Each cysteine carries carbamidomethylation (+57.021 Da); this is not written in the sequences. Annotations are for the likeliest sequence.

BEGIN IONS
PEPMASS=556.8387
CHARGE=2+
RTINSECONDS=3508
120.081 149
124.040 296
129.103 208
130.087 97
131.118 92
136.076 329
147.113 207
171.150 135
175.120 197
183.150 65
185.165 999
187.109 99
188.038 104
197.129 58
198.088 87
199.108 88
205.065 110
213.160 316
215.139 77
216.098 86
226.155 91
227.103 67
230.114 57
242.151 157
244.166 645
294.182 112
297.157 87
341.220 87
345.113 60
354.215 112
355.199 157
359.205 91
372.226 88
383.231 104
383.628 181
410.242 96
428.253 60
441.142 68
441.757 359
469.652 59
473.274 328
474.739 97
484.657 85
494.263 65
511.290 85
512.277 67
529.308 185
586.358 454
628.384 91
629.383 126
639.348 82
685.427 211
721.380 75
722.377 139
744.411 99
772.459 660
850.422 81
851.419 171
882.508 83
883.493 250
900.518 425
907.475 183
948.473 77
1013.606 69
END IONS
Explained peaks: y1 +K (147.113); y2 +P (244.166); y3 +Q (372.226); y4 +T (473.274); y5 +L (586.358); y6 +V (685.427); y7 +S (772.459); y8 +Q (900.518); y9 +L (1013.606); b2 +VL (213.160); b3 +Q (341.220); b4 +S (428.253); y1-H2O (129.103); y1-NH3 (130.087); y2-H2O (226.155); y3-H2O (354.215); y3-NH3 (355.199); y8-H2O (882.508); y8-NH3 (883.493); y8-H2O(2+) (441.757); b4-H2O (410.242); a2 (185.165); internal-SV (187.109); internal-LT-H2O (197.129); internal-QS-H2O (198.088); internal-LT (215.139); internal-QS (216.098); internal-TQ (230.114); internal-LQ (242.151)
Shortlist: {"VLQSVLTQPK": 0.99}
Elemental formula: C50H89N13O15
Theoretical neutral mass: 1111.6601 Da
Error: +2.5 ppm
Intensity explained: 62%
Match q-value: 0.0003
From protein: glutathione transferase (692631, Q7Z1E3)
Position in protein: 182-191
Species: Bombyx mori
Order not fixed by the main ion series: none

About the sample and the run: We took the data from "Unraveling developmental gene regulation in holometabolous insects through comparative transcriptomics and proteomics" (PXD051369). Sample source (organism): Bombyx mori. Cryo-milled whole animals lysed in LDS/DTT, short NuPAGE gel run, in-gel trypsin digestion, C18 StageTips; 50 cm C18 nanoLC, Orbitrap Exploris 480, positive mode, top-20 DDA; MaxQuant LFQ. Digestion: trypsin. MS/MS on Orbitrap Exploris 480, fragmentation by HCD.